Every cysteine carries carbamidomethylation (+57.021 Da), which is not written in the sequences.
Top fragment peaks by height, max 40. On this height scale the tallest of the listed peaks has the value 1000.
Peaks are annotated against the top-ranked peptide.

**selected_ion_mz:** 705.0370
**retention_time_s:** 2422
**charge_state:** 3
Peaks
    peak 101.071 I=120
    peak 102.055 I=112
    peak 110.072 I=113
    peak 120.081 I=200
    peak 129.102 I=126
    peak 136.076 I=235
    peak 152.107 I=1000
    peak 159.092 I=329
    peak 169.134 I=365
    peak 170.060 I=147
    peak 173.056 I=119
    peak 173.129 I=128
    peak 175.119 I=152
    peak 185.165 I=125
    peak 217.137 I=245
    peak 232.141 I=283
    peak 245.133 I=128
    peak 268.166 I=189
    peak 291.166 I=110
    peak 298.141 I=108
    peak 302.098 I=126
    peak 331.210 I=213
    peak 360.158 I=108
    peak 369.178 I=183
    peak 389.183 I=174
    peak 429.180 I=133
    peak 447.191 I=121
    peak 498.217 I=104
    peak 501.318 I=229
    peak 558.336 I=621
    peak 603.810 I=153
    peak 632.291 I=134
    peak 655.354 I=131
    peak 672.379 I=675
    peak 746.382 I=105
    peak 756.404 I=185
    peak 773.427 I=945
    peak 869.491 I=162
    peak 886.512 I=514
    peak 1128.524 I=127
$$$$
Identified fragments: immonium E (102.055), internal GD (173.056), y1 (175.119), a2 (217.137), y2 (232.141), b2 (245.133), internal AK(+68.03) (268.166), internal GDE (302.098), y3 (331.210), b3 (360.158), internal K(+68.03)GD (369.178), b4-H2O (429.180), b4 (447.191), internal K(+68.03)GDE (498.217), y5 (501.318), y6 (558.336), y7-NH3 (655.354), y7 (672.379), y8-NH3 (756.404), y8 (773.427), y9-NH3 (869.491), y9 (886.512), b10 (1128.524)
Call: LMDSIAK(+68.03)GDEVLTNGGLVGR (confident)
PTMs: crotonylation on K7
Calculated mass: 2112.0885 Da
Precursor error: +0.3 ppm
Explained intensity: 61%
Bonds covered: 12 of 19
Taxon: Escherichia coli
Order taken from the database: L1-M2, I5-E10, G16-L17

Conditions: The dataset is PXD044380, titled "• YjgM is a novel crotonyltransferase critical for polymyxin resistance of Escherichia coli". The sample was taken from Escherichia coli. The study asks whether lysine crotonylation occurs in Escherichia coli and how the crotonyltransferase YjgM affects polymyxin resistance through crotonylation of PmrA. Crotonylated peptides were enriched from whole-cell protein digests and analysed by LC-MS/MS. Only one wild-type run is deposited here. Recorded for this sample: material: whole-cell protein; genotype: wild type; extract: crotonyl-lysine peptide enrichment. Digestion of the proteins employed trypsin. Measured on Q Exactive (HCD).